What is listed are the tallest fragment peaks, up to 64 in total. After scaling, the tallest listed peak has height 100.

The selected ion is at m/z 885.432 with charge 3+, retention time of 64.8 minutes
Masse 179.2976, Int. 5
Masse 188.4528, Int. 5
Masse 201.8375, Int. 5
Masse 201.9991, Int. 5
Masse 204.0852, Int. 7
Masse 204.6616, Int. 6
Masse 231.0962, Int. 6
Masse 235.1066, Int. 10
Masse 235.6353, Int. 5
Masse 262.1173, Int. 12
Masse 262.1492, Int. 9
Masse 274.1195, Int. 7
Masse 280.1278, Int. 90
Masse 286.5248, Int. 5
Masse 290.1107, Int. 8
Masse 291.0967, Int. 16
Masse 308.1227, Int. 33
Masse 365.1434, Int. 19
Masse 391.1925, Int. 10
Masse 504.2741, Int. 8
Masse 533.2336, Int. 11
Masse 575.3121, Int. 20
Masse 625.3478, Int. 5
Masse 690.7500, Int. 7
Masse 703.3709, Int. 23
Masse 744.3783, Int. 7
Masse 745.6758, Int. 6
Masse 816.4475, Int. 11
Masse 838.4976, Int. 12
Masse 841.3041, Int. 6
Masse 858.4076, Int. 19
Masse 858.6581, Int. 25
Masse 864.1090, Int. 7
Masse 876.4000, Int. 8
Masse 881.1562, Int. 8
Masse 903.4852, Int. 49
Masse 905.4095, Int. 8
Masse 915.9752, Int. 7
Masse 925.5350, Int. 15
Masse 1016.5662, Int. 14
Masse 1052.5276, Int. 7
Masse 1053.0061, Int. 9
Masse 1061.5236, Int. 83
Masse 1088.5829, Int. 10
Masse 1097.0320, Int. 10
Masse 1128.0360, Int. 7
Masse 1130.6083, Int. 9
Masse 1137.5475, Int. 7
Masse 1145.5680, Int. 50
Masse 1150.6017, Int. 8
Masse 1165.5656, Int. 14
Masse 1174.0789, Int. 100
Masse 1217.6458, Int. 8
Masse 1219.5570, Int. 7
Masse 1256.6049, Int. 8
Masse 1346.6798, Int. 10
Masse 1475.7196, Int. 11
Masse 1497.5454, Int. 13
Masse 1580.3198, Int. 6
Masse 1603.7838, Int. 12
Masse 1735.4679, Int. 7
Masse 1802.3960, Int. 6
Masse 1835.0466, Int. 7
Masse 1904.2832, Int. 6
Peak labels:
* 262.1492 = y2
* 280.1278 = a2
* 290.1107 = b2-H2O
* 308.1227 = b2
* 365.1434 = b3
* 391.1925 = y3
* 504.2741 = y4
* 533.2336 = b5
* 575.3121 = y5
* 703.3709 = y6
* 816.4475 = y7
* 876.4000 = b17++
* 903.4852 = y8
* 1016.5662 = y9
* 1052.5276 = y20-H2O++
* 1053.0061 = y20-NH3++
* 1061.5236 = y20++
* 1097.0320 = y21++
* 1130.6083 = y10
* 1145.5680 = y22++
* 1165.5656 = y23-NH3++
* 1174.0789 = y23++
* 1217.6458 = y11
* 1346.6798 = y12
* 1475.7196 = y13
* 1603.7838 = y14
Top candidate: [+57.0215]-SYGPAPGAGHVQEESNLSLQALESR (moderate, 65%)

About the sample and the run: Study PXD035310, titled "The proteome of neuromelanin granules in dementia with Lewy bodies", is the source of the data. Derived from Homo sapiens. Protein digestion was performed with trypsin. Recorded with HCD fragmentation (instrument: Orbitrap Fusion Lumos).